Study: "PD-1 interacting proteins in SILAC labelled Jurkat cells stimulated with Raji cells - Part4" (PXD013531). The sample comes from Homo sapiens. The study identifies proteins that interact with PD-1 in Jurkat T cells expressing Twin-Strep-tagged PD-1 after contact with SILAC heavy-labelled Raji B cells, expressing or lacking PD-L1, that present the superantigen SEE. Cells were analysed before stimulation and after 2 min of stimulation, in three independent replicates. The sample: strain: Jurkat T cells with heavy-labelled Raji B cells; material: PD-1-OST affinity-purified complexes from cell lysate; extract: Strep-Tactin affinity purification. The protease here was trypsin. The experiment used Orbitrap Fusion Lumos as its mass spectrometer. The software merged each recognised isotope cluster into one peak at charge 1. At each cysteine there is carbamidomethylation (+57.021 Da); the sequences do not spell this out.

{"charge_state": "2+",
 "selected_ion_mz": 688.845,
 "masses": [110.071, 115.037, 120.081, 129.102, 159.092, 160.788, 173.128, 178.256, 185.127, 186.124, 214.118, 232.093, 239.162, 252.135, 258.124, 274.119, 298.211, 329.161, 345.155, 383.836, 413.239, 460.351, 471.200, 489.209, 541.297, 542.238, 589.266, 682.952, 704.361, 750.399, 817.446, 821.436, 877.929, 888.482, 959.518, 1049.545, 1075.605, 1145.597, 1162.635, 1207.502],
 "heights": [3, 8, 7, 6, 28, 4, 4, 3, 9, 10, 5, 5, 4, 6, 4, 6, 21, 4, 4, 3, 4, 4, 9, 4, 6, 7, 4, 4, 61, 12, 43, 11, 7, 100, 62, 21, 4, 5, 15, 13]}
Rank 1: SGSWAAIYQDIR[Label:13C(6)15N(4)], near certain, 99%
Matched intensity: 70% | Bonds covered: 9 of 11 | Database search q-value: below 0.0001
Fragment assignments: imm W (159.092), y1 (185.127), b3 (232.093), internal-WA (258.124), internal-SW (274.119), y2 (298.211), internal-WAA (329.161), internal-SWA (345.155), y3 (413.239), b5-H2O (471.200), b5 (489.209), y4 (541.297), b6-H2O (542.238), y5 (704.361), y6 (817.446), y7 (888.482), y8 (959.518), y9 (1145.597)